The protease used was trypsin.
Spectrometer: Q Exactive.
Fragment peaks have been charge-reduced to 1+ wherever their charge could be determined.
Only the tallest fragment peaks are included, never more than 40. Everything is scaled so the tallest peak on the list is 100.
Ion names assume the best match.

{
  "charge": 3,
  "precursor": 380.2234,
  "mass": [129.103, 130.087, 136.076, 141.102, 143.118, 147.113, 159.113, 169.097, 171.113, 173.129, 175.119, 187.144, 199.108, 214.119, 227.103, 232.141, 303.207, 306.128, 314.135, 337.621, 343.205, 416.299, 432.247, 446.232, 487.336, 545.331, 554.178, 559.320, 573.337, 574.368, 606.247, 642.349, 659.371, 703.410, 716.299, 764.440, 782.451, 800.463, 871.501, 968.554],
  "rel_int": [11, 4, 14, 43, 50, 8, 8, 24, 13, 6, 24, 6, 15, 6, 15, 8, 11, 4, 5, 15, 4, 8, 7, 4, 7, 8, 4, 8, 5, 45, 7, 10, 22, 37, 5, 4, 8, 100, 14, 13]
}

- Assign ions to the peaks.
  141.102 is internal-PA-CO, 143.118 is a2, 169.097 is internal-PA, 171.113 is b2, 175.119 is y1, 199.108 is internal-PE-CO, 227.103 is internal-PE, 314.135 is internal-PES, 343.205 is y6-H2O 2+, 416.299 is y3, 487.336 is y4, 574.368 is y5, 703.410 is y6, 782.451 is y7-H2O, 800.463 is y7, 871.501 is y8, 968.554 is y9

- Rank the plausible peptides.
  AVPAPESAIKR (0.99)

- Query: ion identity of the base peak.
  Peak at m/z 800.463, assigned y7: the last 7 residues (PESAIKR), charge 1+.

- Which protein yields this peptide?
  60S ribosomal protein L7, putative (Tb07.43M14.130, Q57V35), residues 20 to 30; the same sequence is also encoded elsewhere (other genes: 1).

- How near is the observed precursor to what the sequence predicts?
  The deviation from the calculated m/z of 380.2241 is -2.0 ppm.